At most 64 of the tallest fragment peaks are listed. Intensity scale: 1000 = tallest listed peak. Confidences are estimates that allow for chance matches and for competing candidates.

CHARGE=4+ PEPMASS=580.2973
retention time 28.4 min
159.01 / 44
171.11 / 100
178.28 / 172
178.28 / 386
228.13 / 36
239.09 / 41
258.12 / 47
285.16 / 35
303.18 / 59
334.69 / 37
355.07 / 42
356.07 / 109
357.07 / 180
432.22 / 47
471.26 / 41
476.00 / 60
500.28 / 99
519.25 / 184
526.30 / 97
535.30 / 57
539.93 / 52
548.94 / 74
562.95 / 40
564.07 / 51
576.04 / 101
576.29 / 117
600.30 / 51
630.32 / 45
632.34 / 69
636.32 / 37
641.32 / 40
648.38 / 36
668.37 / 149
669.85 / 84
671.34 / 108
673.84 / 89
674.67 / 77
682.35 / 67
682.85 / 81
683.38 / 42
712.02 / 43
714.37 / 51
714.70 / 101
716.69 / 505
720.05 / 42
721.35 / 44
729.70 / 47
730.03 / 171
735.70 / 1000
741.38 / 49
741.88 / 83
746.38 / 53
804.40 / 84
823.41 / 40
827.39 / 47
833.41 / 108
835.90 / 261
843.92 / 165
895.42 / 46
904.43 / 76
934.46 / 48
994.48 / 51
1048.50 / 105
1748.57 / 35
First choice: LGGAVLHPLM[Oxidation]HQNTSNLSEQR
P(correct): 99%
Molecular formula: C97H160N32O32S
Calculated mass: 2317.1597 Da
Precursor mass error: +0.2 ppm
Cleavages seen: 13 of 20
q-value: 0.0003
Source protein: Polyketide synthase PksN (pksN, O31782)
Position in protein: 3201-3221
Protein's organism: Bacillus subtilis
Neutral mass: 2317.160 Da
Order not shown by the fragments: A4-L6, P8-Q12, Q20-R21
Fragment annotation: b2 (171.11) | b3 (228.13) | internal GGAV (285.16) | y2 (303.18) | y3 (432.22) | y4 (519.25) | b16+++ (562.95) | prec-NH3++++ (576.04) | prec-NH3++++ iso1 (576.29) | y5 (632.34) | b7 (648.38) | y19+++ (716.69) | y20+++ (735.70) | y6 (746.38) | y14-NH3++ (827.39) | y7 (833.41) | y14++ (835.90) | b16++ (843.92) | y15-H2O++ (895.42) | y15++ (904.43) | y8 (934.46) | y9 (1048.50)

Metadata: The analysed material came from Bacillus subtilis subsp. subtilis str. 168. Sample conditions: strain: 168; material: cells, soluble proteome; treatment: in-cell crosslinking with DSSO; extract: crosslinked peptides enriched by cation exchange and size exclusion chromatography. Enzymatic digestion was performed using trypsin. Mass spectrometer: Orbitrap Fusion Lumos.